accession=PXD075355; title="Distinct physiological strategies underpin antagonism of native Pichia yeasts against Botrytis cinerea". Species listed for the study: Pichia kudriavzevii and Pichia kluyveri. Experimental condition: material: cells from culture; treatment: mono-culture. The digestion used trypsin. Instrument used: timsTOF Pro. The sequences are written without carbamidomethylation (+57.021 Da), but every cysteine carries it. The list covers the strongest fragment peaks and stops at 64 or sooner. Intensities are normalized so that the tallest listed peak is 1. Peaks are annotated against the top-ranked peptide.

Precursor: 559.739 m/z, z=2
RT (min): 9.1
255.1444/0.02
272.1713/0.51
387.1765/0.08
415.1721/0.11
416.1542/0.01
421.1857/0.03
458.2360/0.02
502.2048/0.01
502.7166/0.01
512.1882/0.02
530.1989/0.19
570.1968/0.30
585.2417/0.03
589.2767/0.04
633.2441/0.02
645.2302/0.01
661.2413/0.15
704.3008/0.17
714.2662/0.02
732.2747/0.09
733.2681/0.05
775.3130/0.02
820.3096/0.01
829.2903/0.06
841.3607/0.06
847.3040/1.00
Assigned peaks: 272.1713: y2+, 458.2360: y4+, 589.2767: y5+, 704.3008: y6+, 841.3607: y7+, 421.1857: y7++, 502.7166: y8++, 415.1721: b4+, 530.1989: b5+, 661.2413: b6+, 732.2747: b7+, 847.3040: b8+, 255.1444: y2-NH3+, 512.1882: b5-H2O+, 714.2662: b7-H2O+, 829.2903: b8-H2O+, 387.1765: a4+, 502.2048: a5+, 633.2441: a6+, 416.1542: YHD internal
Putative IDs: {"GGYHDMADPR": "99%"}
Elemental formula: C46H67N15O16S; Intensity explained: 86%; Bonds covered: 7 of 9; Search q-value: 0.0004; Protein match: Crh-like protein (DAPK24_041330, A0AAV5R867); Protein positions: 152-161; Taxon: Pichia kluyveri; Neutral mass: 1117.463 Da